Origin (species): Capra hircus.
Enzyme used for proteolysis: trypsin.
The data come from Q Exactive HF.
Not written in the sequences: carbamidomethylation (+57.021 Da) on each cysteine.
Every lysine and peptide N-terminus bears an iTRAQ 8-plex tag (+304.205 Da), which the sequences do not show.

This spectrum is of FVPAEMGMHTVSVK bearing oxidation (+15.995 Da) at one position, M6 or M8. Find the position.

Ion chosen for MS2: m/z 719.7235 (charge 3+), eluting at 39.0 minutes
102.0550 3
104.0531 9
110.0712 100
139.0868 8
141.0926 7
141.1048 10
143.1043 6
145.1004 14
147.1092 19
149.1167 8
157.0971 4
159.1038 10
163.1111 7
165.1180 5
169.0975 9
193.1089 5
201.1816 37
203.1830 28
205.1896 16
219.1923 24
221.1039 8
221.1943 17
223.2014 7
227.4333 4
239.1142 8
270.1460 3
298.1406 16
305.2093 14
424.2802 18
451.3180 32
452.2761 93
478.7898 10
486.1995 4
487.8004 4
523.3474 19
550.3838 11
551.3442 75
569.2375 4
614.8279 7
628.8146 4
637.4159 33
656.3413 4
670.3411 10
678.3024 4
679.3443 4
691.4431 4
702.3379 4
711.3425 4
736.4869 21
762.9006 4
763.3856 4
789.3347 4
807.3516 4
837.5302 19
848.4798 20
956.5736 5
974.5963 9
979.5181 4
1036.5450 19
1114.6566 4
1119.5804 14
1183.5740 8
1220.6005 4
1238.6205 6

The peptide is FVPAEMGM[Oxidation]HTVSVK, with the modification on M8. Localization to M8 is in line with b6 at 979.5181 and b7 at 1036.5450; localization to M6 is not.

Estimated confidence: secure, 98%
Ion assignments: 102.0550 (imm(E)), 104.0531 (imm(M)), 110.0712 (imm(H)), 169.0975 (internal PA), 221.1039 (internal HT-H2O), 239.1142 (internal HT), 298.1406 (internal PAE), 305.2093 (intact tag), 424.2802 (a1), 451.3180 (y1), 452.2761 (b1), 478.7898 (y6-H2O²⁺), 486.1995 (internal PAEMG), 487.8004 (y6²⁺), 523.3474 (a2), 550.3838 (y2), 551.3442 (b2), 637.4159 (y3), 702.3379 (b10-H2O²⁺), 711.3425 (b10²⁺), 736.4869 (y4), 837.5302 (y5), 848.4798 (b5), 956.5736 (y6-H2O), 974.5963 (y6), 979.5181 (b6), 1036.5450 (b7), 1119.5804 (b8-CH4SO), 1183.5740 (b8)